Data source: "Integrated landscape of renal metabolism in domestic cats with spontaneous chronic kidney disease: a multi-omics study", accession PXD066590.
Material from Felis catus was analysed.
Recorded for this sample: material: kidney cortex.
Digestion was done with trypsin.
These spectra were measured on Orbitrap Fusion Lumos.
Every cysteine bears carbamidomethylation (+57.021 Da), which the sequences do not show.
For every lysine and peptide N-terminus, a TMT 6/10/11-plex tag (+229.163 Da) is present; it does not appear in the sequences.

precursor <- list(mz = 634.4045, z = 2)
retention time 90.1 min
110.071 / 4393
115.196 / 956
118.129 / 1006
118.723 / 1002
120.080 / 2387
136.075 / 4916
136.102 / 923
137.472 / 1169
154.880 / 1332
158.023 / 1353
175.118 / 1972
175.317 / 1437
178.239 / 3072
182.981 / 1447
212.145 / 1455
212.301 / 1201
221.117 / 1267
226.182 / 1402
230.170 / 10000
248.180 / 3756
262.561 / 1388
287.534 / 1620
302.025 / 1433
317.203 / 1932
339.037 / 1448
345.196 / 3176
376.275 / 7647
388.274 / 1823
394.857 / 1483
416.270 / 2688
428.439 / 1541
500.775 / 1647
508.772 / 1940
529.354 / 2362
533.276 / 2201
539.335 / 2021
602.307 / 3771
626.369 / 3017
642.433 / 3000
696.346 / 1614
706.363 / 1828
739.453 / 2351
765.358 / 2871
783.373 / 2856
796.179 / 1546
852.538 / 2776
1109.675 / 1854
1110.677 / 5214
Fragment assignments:
* 376.275 = y1
* 539.335 = y2
* 626.369 = y3
* 739.453 = y4
* 852.538 = y5
* 317.203 = b1
* 416.270 = b2
* 529.354 = b3
* 642.433 = b4
* 388.274 = a2
* 136.075 = imm(Y)
* 230.170 = cleaved tag
Peptide call: SVLLSYK
Estimated probability: 0.99
Mods: only the fixed ones
Molecular formula: C54[13C]8H104N10[15N]2O15
Calculated mass: 1266.7953 Da
Precursor error: -0.7 ppm
Share of listed intensity explained: 39%
Cleavages seen: 6 of 6
Source protein: sn-1-specific diacylglycerol lipase ABHD11 (ABHD11, A0ABI8A0Q9)
Protein's organism: Felis catus